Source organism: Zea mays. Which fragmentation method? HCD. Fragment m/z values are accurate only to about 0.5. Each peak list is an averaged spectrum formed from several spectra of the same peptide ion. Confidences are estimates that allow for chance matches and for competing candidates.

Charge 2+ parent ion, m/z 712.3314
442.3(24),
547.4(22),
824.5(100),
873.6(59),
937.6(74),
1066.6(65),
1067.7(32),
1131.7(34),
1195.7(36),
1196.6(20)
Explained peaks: 824.5 [y7], 937.6 [y8], 1066.6 [y9], 1195.7 [y10], 442.3 [y4-17], 1067.7 [y9 M+1], 1196.6 [y10 M+1]
Candidates:
1. NNEELM(ox)MSQAIK, toss-up
2. NNEELMM(ox)SQAIK, toss-up